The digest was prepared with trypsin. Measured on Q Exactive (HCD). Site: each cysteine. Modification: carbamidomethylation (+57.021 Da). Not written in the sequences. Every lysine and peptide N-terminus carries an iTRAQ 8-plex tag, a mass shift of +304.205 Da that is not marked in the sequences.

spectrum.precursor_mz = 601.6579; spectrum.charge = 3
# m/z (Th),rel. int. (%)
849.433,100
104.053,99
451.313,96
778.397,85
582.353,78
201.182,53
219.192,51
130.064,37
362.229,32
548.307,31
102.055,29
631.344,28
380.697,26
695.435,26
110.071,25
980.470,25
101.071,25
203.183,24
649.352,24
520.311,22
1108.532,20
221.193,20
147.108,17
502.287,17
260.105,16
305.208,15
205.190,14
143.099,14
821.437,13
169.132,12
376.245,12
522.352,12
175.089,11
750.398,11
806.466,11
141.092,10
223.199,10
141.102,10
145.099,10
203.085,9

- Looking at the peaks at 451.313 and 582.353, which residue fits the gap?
  Observed difference: 131.040. Matching residue: methionine (M). Residue mass: 131.040.

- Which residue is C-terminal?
  Lysine, i.e. K.

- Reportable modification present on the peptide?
  The answer is no.

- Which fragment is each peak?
  451.313 y1
582.353 y2
695.435 y3
362.229 b1
548.307 b2
649.352 b3
778.397 b4
849.433 b5
980.470 b6
1108.532 b7
806.466 y4-NH3
631.344 b3-H2O
520.311 a2
750.398 a4
821.437 a5
175.089 internal AM-CO
203.085 internal AM
260.105 internal MQ
101.071 imm Q
102.055 imm E
104.053 imm M
305.208 tag ion

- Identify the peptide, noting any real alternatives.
  GWTEAMQLMK
Reliability: 90%
Close rivals: none found

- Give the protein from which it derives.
  peptidylprolyl isomerase (PCOR1329_LOCUS66596, A0ABN9WI33, Prorocentrum cordatum), residues 142 to 151.

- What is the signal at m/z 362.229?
  The annotation at m/z 362.229 is b1, which stands for the first residue (G), charge 1+.

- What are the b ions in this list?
  b1, b2, b3, b4, b5, b6 and b7.

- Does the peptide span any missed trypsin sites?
  The peptide contains none.